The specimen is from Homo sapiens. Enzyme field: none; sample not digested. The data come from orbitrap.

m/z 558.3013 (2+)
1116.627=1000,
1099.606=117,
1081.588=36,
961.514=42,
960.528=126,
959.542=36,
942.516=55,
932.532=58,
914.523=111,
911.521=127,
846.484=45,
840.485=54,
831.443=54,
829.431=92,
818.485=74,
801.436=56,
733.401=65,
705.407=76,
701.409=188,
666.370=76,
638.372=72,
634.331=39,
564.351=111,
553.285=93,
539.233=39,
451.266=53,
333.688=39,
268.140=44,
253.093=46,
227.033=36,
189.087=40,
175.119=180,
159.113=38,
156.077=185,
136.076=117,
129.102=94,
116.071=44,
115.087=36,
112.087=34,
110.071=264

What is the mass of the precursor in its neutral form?
It comes to 1114.588 Da, via (m/z − 1.00728) × 2.

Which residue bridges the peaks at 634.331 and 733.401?
The observed gap, 99.070, agrees with the residue mass of valine (V), 99.068.

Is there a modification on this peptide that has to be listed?
No modifications to list.

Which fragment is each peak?
y1 +H: 156.077
y6: 801.436
b5: 634.331
b6 +V: 733.401
b7 +I: 846.484
b8 +N: 960.528
y2-NH3: 253.093
b8-H2O: 942.516
a2: 159.113
a6: 705.407
a7: 818.485
a8: 932.532
immonium H: 110.071
immonium R-NH3: 112.087
immonium Y: 136.076

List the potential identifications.
SVQRYVINH
Estimated confidence: very high
Close rivals: -
Probable second peptide in the scan: STARHLYLR/2 at m/z 558.82, with y1 175.119, b2 189.087, y3 451.266, b5 553.285, y4 564.351, b6 666.370, y5 701.409, b7 829.431